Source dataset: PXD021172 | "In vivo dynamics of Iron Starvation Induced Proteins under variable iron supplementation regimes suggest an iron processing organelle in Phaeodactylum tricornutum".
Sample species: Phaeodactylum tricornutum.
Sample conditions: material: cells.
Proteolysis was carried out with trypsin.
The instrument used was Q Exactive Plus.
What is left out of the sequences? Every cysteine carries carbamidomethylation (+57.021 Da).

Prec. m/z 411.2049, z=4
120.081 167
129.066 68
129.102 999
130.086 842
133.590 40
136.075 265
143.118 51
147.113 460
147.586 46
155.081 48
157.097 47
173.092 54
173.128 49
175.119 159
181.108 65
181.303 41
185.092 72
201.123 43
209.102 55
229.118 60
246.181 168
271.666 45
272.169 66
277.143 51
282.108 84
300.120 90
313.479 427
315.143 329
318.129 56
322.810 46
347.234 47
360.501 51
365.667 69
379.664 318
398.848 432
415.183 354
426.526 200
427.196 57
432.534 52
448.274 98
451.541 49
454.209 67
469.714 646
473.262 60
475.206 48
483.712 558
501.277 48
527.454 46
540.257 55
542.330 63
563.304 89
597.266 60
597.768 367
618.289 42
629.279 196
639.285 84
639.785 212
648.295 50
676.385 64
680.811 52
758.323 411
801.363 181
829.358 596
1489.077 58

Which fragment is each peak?
147.113 [y1+] | 246.181 [y2+] | 347.234 [y3+] | 448.274 [y4+] | 563.304 [y5+] | 676.385 [y6+] | 147.586 [b2++] | 229.118 [b3++] | 629.279 [b5+] | 315.143 [b5++] | 758.323 [b6+] | 379.664 [b6++] | 829.358 [b7+] | 415.183 [b7++] | 483.712 [b8++] | 322.810 [b8+++] | 540.257 [b9++] | 360.501 [b9+++] | 597.768 [b10++] | 398.848 [b10+++] | 648.295 [b11++] | 432.534 [b11+++] | 129.102 [y1-H2O+] | 130.086 [y1-NH3+] | 277.143 [b2-NH3+] | 639.285 [b11-H2O++] | 639.785 [b11-NH3++] | 801.363 [a7+] | 173.128 [TV-CO internal] | 181.108 [AH-CO internal] | 201.123 [TV internal] | 209.102 [AH internal] | 300.120 [DTT-H2O internal] | 318.129 [DTT internal] | 136.075 [Y immonium]

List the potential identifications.
1. HRYGDEAHLDTTVK [almost certain]

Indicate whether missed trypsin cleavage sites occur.
Yes: after R2 (1 in all).

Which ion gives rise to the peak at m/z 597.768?
Ion: b10++. m/z: 597.768. Corresponds to the first 10 residues (HRYGDEAHLD), charge 2+.

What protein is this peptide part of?
Uncharacterized protein (PTTT1_LOCUS42675, A0A8J9X6Z0), residues 116 to 129.